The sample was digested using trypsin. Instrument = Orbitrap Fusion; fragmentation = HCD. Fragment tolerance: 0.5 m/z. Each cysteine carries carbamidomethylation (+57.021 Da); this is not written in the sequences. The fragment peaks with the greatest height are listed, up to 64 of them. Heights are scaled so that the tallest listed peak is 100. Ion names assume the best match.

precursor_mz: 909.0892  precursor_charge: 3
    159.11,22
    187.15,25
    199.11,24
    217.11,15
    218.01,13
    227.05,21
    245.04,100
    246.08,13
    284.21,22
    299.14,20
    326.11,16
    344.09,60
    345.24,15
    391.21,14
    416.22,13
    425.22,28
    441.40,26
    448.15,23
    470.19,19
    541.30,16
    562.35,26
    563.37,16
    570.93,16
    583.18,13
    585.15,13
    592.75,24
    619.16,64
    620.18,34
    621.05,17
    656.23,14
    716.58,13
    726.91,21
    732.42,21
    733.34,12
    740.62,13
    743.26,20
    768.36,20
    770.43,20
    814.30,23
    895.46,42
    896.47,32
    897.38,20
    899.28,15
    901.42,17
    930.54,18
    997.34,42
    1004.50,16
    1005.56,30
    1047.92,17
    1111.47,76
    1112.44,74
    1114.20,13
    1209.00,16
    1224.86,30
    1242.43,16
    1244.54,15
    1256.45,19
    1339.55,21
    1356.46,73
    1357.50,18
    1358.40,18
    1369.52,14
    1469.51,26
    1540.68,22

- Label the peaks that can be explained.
  159.11 is W immonium, 217.11 is a2, 227.05 is b2-H2O, 245.04 is b2, 326.11 is b3-H2O, 344.09 is b3, 391.21 is y3, 425.22 is b4-H2O, 448.15 is y4, 562.35 is y5, 583.18 is b6-H2O, 619.16 is y6, 620.18 is y6 M+1, 732.42 is y7, 733.34 is y7 M+1, 895.46 is y8, 997.34 is b18^2, 1005.56 is y18^2, 1111.47 is y10, 1242.43 is y11, 1256.45 is b12, 1339.55 is y12-NH3, 1356.46 is y12, 1357.50 is y12 M+1, 1369.52 is b13, 1469.51 is y13, 1540.68 is y14

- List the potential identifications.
    EDVVSADPEGWALNMDTYIGNGPFK	99%